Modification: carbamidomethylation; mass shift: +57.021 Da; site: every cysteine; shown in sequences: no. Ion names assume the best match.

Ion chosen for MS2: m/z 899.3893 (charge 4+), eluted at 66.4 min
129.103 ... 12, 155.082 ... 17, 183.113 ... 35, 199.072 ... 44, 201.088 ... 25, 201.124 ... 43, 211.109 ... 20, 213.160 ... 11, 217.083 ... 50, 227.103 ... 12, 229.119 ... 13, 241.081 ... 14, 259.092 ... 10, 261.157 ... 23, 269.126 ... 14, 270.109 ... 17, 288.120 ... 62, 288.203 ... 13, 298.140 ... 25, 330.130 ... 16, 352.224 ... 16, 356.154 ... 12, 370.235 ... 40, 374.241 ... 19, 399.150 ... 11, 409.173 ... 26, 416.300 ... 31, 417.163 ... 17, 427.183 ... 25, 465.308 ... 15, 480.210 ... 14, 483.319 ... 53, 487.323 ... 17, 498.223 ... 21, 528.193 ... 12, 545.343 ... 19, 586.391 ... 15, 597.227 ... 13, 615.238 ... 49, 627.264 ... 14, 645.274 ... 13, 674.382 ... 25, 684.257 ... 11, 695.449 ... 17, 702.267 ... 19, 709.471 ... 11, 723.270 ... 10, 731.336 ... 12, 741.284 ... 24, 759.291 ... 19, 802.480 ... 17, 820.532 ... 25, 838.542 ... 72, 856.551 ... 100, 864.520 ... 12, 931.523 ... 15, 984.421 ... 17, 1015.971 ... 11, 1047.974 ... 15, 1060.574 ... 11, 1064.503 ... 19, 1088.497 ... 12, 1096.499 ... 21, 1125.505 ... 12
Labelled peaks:
mz,ion
416.30,y_3 +IRK
545.34,y_4 +E
674.38,y_5 +E
802.48,y_6 +K
931.52,y_7 +E
1060.57,y_8 +E
1047.97,y_17++
1096.50,y_18++ +P
731.34,y_18+++
229.12,b_2 +EV
645.27,b_6
129.10,y_1-H2O
1015.97,y_17-CH4SO++
1064.50,y_18-CH4SO++
211.11,b_2-H2O
298.14,b_3-H2O
427.18,b_4-H2O
498.22,b_5-H2O
627.26,b_6-H2O
201.12,a_2
269.13,internal PGGG
270.11,internal SEA-H2O
288.12,internal SEA
330.13,internal EAE
417.16,internal SEAE
Suggested sequence: EVSEAEPGGGSSGDSGPPEESGQEM(+15.99)MEEKEEIRK (0.50); else EVSEAEPGGGSSGDSGPPEESGQEMM(+15.99)EEKEEIRK (0.40)
Localization is not certain.
Protein match: Eukaryotic peptide chain release factor GTP-binding subunit ERF3B (GSPT2, Q8IYD1)
Residues: 155-188
Measured neutral mass: 3593.528 Da

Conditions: The sample comes from Homo sapiens. The peptides come from proteins digested with trypsin. Fragment ions were generated by HCD.